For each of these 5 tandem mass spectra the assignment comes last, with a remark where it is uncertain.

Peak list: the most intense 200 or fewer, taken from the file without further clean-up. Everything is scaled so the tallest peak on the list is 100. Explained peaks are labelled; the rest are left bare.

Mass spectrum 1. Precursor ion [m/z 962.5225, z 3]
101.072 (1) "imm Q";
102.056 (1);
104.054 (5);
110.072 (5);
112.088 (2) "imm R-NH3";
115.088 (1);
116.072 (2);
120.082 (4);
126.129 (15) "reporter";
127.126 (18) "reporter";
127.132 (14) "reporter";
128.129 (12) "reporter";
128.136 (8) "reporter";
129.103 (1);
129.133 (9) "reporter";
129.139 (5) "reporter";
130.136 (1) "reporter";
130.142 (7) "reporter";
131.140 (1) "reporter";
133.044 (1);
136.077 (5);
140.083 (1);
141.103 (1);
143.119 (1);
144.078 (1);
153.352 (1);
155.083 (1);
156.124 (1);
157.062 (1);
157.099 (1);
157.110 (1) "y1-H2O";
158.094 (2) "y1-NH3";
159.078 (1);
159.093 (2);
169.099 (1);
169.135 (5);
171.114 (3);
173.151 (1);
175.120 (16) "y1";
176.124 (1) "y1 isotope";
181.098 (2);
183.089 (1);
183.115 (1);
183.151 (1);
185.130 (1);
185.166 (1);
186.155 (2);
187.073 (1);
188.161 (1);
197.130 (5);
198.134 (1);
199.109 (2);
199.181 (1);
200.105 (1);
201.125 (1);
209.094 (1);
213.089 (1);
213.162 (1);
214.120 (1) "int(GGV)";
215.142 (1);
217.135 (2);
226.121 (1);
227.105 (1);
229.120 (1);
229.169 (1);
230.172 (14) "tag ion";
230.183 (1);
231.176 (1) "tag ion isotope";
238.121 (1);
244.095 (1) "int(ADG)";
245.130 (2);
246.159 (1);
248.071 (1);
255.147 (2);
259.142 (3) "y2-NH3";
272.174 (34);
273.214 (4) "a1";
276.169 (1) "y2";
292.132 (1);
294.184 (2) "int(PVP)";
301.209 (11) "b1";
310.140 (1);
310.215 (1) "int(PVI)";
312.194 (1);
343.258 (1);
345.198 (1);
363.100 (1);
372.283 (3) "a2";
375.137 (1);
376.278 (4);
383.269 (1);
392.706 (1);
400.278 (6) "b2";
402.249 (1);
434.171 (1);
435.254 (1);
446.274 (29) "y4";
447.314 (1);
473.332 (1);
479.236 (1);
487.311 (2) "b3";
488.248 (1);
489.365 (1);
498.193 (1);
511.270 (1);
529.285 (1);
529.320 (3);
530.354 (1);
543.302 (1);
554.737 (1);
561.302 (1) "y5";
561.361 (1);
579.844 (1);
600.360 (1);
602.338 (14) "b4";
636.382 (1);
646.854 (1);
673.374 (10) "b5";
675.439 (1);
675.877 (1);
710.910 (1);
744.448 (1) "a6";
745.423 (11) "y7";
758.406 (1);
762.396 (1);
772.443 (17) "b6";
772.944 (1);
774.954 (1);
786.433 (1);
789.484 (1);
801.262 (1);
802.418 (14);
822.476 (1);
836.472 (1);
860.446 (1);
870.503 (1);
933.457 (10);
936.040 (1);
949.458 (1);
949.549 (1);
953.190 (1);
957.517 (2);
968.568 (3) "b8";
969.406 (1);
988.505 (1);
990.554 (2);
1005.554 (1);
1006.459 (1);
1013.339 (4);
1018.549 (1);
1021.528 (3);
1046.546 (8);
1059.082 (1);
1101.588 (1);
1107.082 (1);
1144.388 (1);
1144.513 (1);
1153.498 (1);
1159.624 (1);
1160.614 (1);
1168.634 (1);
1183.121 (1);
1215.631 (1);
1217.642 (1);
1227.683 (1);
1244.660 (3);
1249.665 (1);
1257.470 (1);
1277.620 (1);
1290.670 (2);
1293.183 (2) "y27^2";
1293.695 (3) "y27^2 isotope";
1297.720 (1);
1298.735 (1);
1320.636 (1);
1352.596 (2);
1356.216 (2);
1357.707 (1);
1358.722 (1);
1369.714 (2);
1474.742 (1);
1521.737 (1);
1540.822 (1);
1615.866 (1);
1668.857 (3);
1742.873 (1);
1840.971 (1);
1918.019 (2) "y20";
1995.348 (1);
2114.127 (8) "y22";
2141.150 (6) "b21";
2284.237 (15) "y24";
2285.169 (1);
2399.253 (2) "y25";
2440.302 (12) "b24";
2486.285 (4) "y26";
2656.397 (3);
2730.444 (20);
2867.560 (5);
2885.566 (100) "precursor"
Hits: {"[TMT6plex]-AVSDAVPVPVIASGGVGGLQDLADGITR with a sodium ion in place of a proton (+21.982 Da) (unlocalised)": "40%", "anything else": "60%"}

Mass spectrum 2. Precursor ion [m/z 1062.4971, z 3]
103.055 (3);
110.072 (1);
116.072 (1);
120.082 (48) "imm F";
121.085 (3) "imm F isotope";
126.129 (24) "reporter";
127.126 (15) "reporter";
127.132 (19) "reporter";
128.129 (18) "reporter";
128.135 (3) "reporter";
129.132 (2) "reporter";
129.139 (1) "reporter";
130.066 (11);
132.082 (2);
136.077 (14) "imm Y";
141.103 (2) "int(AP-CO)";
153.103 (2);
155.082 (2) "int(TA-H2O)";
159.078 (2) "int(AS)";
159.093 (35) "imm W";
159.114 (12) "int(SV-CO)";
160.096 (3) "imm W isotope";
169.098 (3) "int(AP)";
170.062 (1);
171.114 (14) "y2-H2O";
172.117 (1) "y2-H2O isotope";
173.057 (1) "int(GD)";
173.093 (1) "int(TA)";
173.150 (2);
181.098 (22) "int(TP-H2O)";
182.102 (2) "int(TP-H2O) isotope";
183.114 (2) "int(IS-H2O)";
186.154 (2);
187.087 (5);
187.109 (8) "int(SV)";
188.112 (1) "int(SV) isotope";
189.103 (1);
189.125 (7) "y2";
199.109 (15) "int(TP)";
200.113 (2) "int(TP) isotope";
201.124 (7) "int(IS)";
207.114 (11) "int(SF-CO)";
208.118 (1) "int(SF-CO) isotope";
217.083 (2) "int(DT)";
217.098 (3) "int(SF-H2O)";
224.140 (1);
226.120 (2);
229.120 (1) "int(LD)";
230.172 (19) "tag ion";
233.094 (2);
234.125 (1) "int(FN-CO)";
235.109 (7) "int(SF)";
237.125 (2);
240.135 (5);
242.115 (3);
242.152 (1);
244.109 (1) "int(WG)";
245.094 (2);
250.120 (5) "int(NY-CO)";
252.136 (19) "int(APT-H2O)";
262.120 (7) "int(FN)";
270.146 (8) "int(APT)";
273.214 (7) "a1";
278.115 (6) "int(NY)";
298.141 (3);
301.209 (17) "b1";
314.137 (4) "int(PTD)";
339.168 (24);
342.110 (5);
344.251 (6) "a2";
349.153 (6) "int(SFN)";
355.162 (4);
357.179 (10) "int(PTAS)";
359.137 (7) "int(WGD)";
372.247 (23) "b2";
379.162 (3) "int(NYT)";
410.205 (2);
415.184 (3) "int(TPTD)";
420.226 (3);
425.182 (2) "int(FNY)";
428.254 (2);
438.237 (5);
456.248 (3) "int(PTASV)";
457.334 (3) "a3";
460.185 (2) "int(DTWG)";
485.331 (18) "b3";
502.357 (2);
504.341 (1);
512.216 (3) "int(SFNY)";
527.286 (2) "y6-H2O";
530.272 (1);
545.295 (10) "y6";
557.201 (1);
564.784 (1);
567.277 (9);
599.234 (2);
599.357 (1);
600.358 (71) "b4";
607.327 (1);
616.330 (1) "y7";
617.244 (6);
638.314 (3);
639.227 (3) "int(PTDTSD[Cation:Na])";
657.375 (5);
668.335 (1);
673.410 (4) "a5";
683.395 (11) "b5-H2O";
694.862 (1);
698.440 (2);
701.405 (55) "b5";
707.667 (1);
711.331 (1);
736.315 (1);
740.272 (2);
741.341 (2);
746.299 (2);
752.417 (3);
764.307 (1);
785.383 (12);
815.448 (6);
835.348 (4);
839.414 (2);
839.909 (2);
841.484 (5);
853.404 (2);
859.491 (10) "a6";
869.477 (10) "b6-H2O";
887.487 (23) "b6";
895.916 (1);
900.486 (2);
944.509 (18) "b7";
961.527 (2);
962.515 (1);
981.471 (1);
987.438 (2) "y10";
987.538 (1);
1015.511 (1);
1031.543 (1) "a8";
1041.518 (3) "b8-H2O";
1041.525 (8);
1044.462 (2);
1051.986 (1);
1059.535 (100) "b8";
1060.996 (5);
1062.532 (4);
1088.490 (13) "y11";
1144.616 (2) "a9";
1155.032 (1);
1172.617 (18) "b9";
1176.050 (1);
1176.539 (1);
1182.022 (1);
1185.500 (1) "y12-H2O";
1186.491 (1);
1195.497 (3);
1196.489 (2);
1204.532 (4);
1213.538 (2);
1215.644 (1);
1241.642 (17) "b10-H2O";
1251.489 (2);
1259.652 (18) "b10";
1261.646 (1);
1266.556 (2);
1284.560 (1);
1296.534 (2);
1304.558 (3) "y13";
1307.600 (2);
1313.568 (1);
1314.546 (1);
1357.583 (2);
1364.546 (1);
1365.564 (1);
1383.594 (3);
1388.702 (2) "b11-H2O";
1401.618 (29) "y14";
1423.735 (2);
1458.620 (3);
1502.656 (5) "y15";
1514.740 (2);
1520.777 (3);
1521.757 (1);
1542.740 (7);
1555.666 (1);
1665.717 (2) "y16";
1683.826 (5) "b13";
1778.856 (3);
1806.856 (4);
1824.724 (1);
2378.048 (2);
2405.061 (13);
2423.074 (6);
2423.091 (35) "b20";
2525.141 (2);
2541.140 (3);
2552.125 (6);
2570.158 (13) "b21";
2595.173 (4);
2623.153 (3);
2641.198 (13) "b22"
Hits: {"[TMT6plex]-AALDTWGDISFNYTPTDTSDFAPTASVA, carrying a sodium ion in place of a proton (+21.982 Da) at an undetermined site": "90%"}

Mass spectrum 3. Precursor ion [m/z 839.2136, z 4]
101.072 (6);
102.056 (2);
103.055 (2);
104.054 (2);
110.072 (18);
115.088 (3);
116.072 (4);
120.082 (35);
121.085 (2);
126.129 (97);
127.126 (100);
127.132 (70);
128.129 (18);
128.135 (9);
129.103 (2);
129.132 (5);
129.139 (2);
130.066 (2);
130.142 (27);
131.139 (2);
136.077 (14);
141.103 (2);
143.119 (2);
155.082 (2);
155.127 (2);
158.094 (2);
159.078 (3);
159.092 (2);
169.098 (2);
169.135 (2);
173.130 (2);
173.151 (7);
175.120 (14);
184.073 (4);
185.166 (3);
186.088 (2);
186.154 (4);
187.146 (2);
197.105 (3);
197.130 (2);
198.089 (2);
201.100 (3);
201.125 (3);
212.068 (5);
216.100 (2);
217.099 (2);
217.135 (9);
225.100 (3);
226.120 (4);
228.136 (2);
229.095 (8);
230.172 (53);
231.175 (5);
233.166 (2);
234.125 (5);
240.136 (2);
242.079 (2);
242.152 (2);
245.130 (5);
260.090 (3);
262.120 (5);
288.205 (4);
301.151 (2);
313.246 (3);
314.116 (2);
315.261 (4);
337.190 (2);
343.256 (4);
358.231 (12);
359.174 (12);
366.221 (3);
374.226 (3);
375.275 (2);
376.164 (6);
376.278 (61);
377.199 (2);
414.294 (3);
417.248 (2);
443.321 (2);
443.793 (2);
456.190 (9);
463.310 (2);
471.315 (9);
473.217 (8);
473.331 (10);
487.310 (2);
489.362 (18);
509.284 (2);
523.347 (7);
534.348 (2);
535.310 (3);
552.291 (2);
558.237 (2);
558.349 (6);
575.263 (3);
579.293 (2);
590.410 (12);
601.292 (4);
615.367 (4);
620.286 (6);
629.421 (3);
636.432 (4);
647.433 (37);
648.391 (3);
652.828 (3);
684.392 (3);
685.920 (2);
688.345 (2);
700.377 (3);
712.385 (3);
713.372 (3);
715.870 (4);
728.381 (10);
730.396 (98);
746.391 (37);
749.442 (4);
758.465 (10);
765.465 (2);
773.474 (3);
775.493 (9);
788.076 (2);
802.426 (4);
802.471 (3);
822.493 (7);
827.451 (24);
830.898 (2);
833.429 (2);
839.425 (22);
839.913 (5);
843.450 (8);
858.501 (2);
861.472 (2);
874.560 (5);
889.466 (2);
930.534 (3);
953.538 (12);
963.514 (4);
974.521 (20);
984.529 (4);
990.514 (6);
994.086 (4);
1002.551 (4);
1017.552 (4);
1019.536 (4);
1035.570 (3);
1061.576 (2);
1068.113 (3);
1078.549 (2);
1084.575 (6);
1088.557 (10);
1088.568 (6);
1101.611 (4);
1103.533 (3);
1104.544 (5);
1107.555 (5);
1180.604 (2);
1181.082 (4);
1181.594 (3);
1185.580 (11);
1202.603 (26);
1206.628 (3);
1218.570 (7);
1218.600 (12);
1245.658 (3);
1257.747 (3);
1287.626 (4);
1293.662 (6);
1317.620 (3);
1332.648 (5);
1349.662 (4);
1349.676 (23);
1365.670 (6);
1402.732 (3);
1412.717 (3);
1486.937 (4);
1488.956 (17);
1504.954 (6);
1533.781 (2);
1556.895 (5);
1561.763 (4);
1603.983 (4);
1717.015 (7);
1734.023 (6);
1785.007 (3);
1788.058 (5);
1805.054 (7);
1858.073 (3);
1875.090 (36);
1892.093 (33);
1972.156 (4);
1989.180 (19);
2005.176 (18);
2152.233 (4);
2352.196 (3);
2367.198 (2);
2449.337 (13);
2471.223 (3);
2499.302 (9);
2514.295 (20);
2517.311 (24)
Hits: no confident match

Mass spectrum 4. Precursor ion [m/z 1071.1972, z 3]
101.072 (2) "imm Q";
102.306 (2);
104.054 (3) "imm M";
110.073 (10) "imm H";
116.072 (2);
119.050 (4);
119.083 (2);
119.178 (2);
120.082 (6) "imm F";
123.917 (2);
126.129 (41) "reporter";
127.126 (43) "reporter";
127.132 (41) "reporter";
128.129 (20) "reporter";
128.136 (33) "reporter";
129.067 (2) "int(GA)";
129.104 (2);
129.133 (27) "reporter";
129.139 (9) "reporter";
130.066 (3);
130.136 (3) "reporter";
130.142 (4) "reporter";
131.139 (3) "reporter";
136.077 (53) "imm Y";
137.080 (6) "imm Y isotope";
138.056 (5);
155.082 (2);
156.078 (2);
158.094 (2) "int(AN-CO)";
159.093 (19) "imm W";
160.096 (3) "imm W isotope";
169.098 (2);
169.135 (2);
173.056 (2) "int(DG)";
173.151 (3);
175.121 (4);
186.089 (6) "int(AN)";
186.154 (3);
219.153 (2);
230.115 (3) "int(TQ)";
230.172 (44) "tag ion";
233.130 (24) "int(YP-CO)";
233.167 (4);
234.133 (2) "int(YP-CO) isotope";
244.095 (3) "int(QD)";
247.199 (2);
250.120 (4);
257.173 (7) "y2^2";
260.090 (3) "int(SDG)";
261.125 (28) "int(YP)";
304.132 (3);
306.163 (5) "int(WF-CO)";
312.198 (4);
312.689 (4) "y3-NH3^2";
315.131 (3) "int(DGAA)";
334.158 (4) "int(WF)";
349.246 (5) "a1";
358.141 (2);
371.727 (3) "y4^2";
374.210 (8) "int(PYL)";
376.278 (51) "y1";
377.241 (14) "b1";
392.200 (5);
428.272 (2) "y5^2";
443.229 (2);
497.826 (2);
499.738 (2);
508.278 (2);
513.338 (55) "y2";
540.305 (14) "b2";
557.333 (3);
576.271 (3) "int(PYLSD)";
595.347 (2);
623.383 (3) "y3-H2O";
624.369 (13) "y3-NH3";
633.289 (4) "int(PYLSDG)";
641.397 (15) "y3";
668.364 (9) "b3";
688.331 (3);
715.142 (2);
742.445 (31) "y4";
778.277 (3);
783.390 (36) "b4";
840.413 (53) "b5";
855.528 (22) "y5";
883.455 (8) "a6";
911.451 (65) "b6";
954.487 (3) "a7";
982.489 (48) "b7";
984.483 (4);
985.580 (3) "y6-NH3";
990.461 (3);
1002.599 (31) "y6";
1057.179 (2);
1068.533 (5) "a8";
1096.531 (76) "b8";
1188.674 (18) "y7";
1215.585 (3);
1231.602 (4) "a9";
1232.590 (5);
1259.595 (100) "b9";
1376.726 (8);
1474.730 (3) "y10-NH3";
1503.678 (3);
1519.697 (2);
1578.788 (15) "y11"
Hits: {"[TMT6plex]-FYQDGAANYPYLSDGMWFLTQHK[TMT6plex] at M+1": "99%"}

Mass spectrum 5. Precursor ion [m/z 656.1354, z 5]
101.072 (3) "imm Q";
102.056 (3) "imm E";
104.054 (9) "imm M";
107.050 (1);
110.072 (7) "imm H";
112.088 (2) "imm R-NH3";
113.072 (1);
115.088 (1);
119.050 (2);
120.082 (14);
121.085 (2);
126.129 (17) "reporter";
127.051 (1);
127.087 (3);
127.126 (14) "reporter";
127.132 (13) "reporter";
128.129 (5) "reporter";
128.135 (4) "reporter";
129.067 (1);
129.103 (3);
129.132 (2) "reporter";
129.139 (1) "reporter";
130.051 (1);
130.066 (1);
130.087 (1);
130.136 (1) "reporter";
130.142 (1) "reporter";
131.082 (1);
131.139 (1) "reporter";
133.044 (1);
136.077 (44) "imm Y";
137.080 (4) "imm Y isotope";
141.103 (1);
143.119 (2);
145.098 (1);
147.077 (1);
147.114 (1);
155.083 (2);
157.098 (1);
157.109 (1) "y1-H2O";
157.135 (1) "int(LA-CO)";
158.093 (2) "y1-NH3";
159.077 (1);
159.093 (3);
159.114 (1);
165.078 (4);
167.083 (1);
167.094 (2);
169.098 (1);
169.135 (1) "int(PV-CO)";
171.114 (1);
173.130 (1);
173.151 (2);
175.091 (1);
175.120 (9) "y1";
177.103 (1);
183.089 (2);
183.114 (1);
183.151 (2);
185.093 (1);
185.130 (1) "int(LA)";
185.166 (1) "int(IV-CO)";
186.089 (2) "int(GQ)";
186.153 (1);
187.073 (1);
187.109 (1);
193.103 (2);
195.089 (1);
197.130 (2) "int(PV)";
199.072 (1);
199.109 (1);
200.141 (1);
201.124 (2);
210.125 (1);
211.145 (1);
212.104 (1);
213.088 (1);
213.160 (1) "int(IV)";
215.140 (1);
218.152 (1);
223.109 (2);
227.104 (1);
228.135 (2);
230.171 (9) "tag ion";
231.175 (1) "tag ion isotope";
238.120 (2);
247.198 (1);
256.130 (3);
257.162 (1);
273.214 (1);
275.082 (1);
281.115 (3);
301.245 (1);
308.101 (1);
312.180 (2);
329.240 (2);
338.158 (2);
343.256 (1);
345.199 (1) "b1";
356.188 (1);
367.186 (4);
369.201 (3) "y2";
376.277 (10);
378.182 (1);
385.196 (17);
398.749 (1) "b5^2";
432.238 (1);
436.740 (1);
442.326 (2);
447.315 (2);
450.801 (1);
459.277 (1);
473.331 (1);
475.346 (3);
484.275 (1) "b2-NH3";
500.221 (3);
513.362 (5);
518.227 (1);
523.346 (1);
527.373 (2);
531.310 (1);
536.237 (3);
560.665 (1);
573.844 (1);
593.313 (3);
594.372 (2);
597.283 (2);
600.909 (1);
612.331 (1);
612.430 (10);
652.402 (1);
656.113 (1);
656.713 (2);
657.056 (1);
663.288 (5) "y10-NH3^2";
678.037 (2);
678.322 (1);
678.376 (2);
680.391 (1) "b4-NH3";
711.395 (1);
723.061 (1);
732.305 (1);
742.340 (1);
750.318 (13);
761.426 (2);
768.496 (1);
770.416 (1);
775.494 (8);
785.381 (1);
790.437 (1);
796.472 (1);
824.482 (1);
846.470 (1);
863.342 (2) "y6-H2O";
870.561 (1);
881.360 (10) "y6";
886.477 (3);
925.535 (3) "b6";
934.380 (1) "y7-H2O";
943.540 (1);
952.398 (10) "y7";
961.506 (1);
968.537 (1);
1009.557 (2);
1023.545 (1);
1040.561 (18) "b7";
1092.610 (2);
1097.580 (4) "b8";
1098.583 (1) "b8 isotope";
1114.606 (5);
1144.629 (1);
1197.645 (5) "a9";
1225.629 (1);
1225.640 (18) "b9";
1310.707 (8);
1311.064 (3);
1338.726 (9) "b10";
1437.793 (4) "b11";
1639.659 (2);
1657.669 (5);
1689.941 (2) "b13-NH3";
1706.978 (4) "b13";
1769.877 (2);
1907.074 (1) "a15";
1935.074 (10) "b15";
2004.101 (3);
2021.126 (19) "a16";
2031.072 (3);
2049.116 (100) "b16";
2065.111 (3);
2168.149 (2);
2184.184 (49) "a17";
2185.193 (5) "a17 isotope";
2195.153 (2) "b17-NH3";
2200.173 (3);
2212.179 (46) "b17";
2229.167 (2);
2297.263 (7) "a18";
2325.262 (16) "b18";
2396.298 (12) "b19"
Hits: {"[TMT6plex]-DRPVVEDGQIVIRPMNYLAM[Oxidation]SYDH[Carbamidomethyl]R": "70%", "anything else": "30%"}

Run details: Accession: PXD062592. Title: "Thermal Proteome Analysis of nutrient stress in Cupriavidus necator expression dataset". The sample originates from Cupriavidus necator H16. The protein sample was treated with trypsin for digestion. Source instrument: Q Exactive. Fragment peaks have been charge-reduced to 1+ wherever their charge could be determined.